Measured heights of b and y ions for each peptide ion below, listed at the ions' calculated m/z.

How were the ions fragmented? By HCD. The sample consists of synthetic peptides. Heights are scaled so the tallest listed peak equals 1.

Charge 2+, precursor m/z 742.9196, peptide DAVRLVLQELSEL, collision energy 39
```text
peak(132.102, 0.130) = y1
peak(261.145, 0.020) = y2
peak(327.700, 0.090) = b6(2+)
peak(348.177, 0.040) = y3
peak(384.242, 0.050) = b7(2+)
peak(442.241, 0.120) = b4
peak(512.793, 0.080) = b9(2+)
peak(555.325, 0.490) = b5
peak(654.393, 1.000) = b6
peak(767.477, 0.530) = b7
peak(895.536, 0.340) = b8
peak(1024.579, 0.540) = b9
peak(1137.663, 0.070) = b10
peak(1224.695, 0.040) = b11
peak(1353.737, 0.030) = b12
```

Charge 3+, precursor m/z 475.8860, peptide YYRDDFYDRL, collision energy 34
```text
peak(132.102, 0.070) = y1
peak(283.650, 0.020) = y4(2+)
peak(288.203, 0.360) = y2
peak(327.134, 0.020) = b2
peak(357.148, 0.060) = b5(2+)
peak(403.230, 0.550) = y3
peak(483.235, 0.020) = b3
peak(566.293, 0.710) = y4
peak(598.262, 0.050) = b4
peak(631.794, 1.000) = y9(2+)
peak(828.389, 0.040) = y6
peak(860.357, 0.140) = b6
peak(943.416, 0.070) = y7
```

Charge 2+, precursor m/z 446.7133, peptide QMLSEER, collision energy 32
```text
peak(175.119, 0.212) = y1
peak(260.106, 0.038) = b2
peak(304.162, 0.404) = y2
peak(433.204, 0.192) = y3
peak(520.236, 1.000) = y4
peak(633.320, 0.923) = y5
peak(764.361, 0.135) = y6
```

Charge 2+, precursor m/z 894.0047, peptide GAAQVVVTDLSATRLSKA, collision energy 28
```text
peak(200.103, 0.385) = b3
peak(218.150, 0.115) = y2
peak(305.182, 0.077) = y3
peak(328.162, 0.423) = b4
peak(418.266, 0.077) = y4
peak(427.230, 0.615) = b5
peak(526.298, 0.577) = b6
peak(574.367, 0.077) = y5
peak(625.367, 0.269) = b7
peak(675.415, 0.115) = y6
peak(680.893, 0.115) = y13(2+)
peak(726.414, 0.077) = b8
peak(730.428, 0.154) = y14(2+)
peak(746.452, 0.154) = y7
peak(785.433, 0.038) = b16(2+)
peak(794.457, 0.192) = y15(2+)
peak(829.975, 0.192) = y16(2+)
peak(833.484, 0.308) = y8
peak(841.441, 0.077) = b9
peak(849.481, 0.038) = b17(2+)
peak(946.568, 0.385) = y9
peak(954.525, 0.077) = b10
peak(1061.595, 0.308) = y10
peak(1162.643, 1.000) = y11
peak(1261.711, 0.961) = y12
peak(1360.779, 0.885) = y13
peak(1369.743, 0.077) = b14
peak(1459.848, 0.231) = y14
peak(1482.828, 0.077) = b15
peak(1569.859, 0.077) = b16
```